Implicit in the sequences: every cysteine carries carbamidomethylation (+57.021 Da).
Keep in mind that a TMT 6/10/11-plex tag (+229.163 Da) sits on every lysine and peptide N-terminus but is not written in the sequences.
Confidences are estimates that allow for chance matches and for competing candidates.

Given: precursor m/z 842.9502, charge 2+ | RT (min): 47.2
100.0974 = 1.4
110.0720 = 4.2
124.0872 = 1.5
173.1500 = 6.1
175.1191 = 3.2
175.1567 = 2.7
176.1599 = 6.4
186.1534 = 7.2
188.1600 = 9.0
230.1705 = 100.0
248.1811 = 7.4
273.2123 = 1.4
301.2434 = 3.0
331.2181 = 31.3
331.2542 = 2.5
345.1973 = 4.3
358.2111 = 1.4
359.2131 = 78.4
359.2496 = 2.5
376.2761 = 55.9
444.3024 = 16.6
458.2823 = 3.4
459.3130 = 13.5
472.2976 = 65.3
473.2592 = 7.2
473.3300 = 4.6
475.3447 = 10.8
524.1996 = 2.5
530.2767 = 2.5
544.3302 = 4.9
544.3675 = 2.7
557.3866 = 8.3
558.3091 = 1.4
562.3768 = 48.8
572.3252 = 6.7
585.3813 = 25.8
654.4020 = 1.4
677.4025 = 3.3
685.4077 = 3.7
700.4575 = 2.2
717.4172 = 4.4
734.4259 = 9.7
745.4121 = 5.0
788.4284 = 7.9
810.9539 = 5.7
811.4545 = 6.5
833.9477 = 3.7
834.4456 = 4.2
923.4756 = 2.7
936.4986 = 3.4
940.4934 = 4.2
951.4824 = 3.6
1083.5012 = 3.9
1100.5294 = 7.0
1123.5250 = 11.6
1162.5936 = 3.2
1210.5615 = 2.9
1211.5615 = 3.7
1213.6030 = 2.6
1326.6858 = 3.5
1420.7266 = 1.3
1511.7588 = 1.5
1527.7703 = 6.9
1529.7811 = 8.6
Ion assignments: 376.2761 is y1 +K, 1326.6858 is y10, 359.2131 is b1 +E, 473.2592 is b2 +N, 572.3252 is b3 +V, 685.4077 is b4 +L, 1162.5936 is b9, 359.2496 is y1-17, 459.3130 is y2-64, 936.4986 is y7-64, 811.4545 is b6-18, 331.2181 is a1, 544.3302 is a3, 810.9539 is prec-64^2, 833.9477 is prec-18^2, 834.4456 is prec-17^2, 230.1705 is whole tag
Sequence: ENVLGSAFDM[Oxidation]K - weak
Neutral mass: 1683.886 Da

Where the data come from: The analysed material came from Mus musculus. Recorded for this sample: strain: C57BL/6 background; material: tibialis anterior muscle; health: mixed: healthy and Duchenne muscular dystrophy models; time: 16 weeks of age; multiplexed genotypes: wild type, mdx, mdx52 (3 mice each); fraction: IEF fraction 35. Enzyme: trypsin. These are HCD spectra acquired on Q Exactive.